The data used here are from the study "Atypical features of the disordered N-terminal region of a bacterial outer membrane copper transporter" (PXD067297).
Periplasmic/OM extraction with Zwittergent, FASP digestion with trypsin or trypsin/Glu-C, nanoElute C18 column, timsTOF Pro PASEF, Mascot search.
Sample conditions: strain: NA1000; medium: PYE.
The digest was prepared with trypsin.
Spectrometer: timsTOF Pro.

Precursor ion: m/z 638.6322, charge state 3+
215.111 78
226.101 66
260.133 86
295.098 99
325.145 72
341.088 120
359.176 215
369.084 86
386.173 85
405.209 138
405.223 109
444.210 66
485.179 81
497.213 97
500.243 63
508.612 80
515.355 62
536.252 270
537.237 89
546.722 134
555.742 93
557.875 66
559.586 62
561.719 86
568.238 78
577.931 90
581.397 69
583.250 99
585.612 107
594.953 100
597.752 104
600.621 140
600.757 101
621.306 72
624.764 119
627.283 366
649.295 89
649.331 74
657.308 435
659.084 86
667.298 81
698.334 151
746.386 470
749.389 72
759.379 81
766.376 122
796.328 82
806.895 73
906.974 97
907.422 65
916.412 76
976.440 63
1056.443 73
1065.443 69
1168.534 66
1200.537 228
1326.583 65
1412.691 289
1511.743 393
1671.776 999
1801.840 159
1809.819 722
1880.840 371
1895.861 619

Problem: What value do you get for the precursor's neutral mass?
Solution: By the relation M = (m/z − 1.00728) × 3, M is 1912.875 Da.

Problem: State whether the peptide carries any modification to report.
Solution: Yep: carbamidomethylation on C4 and deamidation on Q16.

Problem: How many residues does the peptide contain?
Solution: Its length is 17 residues.

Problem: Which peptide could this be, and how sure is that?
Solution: NGAC(cam)VVIHSDDPIMTQ(deam)R
Probability: 98%

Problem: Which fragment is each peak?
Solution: 1671.776 y14+; 746.386 y6+; 657.308 y11++; 1511.743 y13+; 1412.691 y12+; 536.252 y4+; 1200.537 y10+; 359.176 internal C(cam)VV; 698.334 y12-NH3++; 600.621 y16+++; 405.209 y3+; 624.764 b12-NH3++; 485.179 b5-NH3+; 215.111 a3+; 649.331 y5+; 976.440 y8+